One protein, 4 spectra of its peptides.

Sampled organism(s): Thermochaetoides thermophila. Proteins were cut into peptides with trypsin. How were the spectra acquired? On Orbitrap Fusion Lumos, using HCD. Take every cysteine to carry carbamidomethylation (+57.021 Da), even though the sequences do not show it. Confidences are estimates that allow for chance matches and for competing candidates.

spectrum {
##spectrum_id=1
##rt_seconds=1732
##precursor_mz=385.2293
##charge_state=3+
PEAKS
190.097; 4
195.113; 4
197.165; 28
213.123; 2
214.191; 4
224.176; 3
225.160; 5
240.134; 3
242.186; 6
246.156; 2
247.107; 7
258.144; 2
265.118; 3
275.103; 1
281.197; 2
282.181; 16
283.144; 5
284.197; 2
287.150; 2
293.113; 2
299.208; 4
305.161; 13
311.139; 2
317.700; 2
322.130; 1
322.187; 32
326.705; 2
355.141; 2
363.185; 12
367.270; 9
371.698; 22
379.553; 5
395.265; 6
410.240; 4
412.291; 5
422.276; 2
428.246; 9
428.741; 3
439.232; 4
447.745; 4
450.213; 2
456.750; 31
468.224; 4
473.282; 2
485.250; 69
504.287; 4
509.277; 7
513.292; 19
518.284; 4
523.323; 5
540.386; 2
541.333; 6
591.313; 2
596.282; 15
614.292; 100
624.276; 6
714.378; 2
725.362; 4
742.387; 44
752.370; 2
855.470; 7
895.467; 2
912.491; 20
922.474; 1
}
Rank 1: KIGLKEYFR
Conf.: high
Ions assigned:
214.191  a_2
224.176  b_2-H2O
225.160  b_2-NH3
240.134  int(KE-H2O)
242.186  b_2
258.144  int(KE)
265.118  int(EY-CO)
275.103  int(EY-H2O)
281.197  b_3-H2O
282.181  b_3-NH3
283.144  int(YF-CO)
284.197  int(IGL)
293.113  int(EY)
299.208  b_3
305.161  y_2-NH3
311.139  int(YF)
322.187  y_2
326.705  b_6-NH3++
363.185  y_5-NH3++
371.698  y_5++
379.553  parent-NH3+++
395.265  b_4-NH3
412.291  b_4
447.745  y_7-H2O++
456.750  y_7++
468.224  y_3-NH3
485.250  y_3
504.287  y_8-H2O++
513.292  y_8++
540.386  b_5
596.282  y_4-H2O
614.292  y_4
725.362  y_5-NH3
742.387  y_5
855.470  y_6
895.467  y_7-NH3
912.491  y_7

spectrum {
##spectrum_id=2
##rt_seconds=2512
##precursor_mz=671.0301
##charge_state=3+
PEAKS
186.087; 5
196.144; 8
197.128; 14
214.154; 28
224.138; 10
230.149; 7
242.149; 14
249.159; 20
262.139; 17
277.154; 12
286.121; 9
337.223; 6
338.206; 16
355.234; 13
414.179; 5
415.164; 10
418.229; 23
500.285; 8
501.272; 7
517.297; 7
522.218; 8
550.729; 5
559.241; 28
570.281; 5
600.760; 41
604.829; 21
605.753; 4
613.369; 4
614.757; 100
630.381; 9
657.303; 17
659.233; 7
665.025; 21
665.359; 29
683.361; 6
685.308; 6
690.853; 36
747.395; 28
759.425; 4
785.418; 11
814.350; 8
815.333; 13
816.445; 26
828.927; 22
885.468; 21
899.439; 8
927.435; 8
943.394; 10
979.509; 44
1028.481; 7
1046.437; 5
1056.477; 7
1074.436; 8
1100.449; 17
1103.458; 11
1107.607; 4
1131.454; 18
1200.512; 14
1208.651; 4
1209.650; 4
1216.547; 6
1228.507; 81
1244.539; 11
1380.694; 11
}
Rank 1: QLLYIGDTKYGELVGVDK
Conf.: high
Ions assigned:
214.154  a_2
224.138  b_2-H2O
230.149  int(TK)
242.149  b_2
249.159  int(LY-CO)
262.139  y_2
277.154  int(LY)
337.223  b_3-H2O
338.206  b_3-NH3
355.234  b_3
418.229  y_4
500.285  b_4-H2O
501.272  b_4-NH3
517.297  y_5
604.829  y_11++
613.369  b_5-H2O
630.381  y_6
665.025  parent-H2O+++
665.359  parent-NH3+++
690.853  y_13++
747.395  y_14++
759.425  y_7
785.418  b_7-H2O
816.445  y_8
828.927  y_15++
885.468  y_16++
979.509  y_9
1107.607  y_10
1208.651  y_11
1209.650  y_11 isotope
1380.694  y_13

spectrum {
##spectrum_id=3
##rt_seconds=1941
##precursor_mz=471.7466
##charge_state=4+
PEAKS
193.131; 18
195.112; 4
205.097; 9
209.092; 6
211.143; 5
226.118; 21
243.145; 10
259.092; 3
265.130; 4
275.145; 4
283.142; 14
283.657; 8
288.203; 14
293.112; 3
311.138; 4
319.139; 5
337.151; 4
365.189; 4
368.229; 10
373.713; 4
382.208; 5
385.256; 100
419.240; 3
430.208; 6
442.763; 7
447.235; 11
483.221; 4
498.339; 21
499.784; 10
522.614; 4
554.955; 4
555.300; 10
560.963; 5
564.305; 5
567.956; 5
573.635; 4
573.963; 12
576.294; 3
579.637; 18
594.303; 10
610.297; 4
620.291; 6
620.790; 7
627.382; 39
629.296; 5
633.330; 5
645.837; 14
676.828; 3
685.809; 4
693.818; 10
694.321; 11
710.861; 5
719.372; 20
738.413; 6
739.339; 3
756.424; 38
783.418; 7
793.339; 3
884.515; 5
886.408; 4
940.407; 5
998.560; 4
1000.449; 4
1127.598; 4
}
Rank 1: FGNKFYENKEELPLR
Conf.: high
Ions assigned:
193.131  y_3++
205.097  b_2
211.143  int(LP)
243.145  int(NK)
259.092  int(EE)
283.142  int(FY-CO)
288.203  y_2
293.112  int(YE)
311.138  int(FY)
319.139  b_3
368.229  y_3-NH3
385.256  y_3
419.240  a_4
430.208  b_4-NH3
442.763  y_7++
447.235  b_4
498.339  y_4
499.784  y_8++
522.614  y_12+++
555.300  y_9-H2O++
564.305  y_9++
576.294  b_5-H2O
579.637  y_14+++
594.303  b_5
620.291  b_10-H2O++
620.790  b_10-NH3++
627.382  y_5
629.296  b_10++
645.837  y_10++
693.818  b_11++
694.321  b_11++ isotope
710.861  y_11-NH3++
719.372  y_11++
738.413  y_6-H2O
756.424  y_6
783.418  y_12++
884.515  y_7
886.408  b_7
998.560  y_8
1000.449  b_8
1127.598  y_9

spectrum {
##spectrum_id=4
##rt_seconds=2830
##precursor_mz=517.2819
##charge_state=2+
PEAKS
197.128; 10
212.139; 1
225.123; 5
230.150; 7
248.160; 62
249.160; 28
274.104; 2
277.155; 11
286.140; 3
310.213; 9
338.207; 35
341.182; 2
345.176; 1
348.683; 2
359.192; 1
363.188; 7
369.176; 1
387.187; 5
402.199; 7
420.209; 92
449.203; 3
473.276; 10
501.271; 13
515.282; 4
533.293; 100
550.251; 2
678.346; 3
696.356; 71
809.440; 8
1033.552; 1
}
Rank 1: (-17.03)-QLLYIGDTK
Conf.: high
Ions assigned:
197.128  a_2
225.123  b_2
230.150  y_2-H2O
248.160  y_2
249.160  int(LY-CO)
274.104  int(GDT)
277.155  int(LY)
286.140  int(IGD)
310.213  a_3
338.207  b_3
345.176  y_3-H2O
348.683  y_6++
363.188  y_3
387.187  int(IGDT)
402.199  y_4-H2O
420.209  y_4
449.203  int(YIGD)
473.276  a_4
501.271  b_4
515.282  y_5-H2O
533.293  y_5
678.346  y_6-H2O
696.356  y_6
809.440  y_7
1033.552  parent

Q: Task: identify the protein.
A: NADH dehydrogenase [ubiquinone] 1 alpha subcomplex subunit (CTHT_0027690, G0S775, Chaetomium thermophilum).

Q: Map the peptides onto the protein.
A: KIGLKEYFR (130-138), QLLYIGDTK (139-147), QLLYIGDTKYGELVGVDK (139-156), FGNKFYENKEELPLR (157-171).

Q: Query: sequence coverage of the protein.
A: 42 of the 251 residues, or 17%.